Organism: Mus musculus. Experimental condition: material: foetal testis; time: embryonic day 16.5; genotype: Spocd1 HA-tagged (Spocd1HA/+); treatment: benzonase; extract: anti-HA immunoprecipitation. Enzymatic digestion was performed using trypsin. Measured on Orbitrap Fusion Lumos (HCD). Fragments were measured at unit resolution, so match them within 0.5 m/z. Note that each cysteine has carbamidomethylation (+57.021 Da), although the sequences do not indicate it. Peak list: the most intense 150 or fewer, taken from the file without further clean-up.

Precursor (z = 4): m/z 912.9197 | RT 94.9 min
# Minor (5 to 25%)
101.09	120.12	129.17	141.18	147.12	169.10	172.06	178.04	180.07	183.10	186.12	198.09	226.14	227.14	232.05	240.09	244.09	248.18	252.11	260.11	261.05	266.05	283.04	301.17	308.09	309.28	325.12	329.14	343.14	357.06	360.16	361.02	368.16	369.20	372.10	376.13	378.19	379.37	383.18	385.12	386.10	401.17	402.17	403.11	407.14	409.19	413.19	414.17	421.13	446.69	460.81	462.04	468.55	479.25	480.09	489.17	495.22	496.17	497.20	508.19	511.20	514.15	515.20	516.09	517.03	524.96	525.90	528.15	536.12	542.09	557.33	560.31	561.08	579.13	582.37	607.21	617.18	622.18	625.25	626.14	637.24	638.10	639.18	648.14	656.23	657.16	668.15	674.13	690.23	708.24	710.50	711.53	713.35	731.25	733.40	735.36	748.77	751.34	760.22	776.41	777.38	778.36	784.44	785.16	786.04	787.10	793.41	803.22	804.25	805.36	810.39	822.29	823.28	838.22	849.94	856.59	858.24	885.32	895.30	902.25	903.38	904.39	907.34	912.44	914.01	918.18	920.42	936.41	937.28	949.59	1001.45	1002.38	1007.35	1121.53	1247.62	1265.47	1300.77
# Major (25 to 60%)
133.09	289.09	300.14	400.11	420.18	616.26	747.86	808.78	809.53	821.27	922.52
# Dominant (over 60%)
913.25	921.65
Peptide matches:
- NGQITCFVEACQPAACPQPVKVEGACCPVCLK, probability 99%
Mods: only the fixed ones | Molecular formula: C152H246N44O48S6 | Precursor mass error: +0.3 ppm | Explained intensity: 29% | Backbone bonds with an ion: 16 of 31 | Organism: Mus musculus | Precursor neutral mass: 3647.650 Da
Assignments:
120.12 → imm. F
147.12 → y1
172.06 → b2
260.11 → y2 or y4 2+
283.04 → b3-NH3
300.14 → b3
402.17 → y3-H2O
413.19 → b4
420.18 → y3
421.13 → y3 M+1
514.15 → b5
616.26 → y5
617.18 → y5 M+1
656.23 → b6-H2O
747.86 → y20 3+
776.41 → y6
821.27 → b7
822.29 → b7 M+1
903.38 → b8-NH3
920.42 → b8
921.65 → y16 2+
936.41 → y7
937.28 → y7 M+1
1001.45 → y17 2+
1007.35 → y8
1121.53 → y20 2+
1300.77 → y23 2+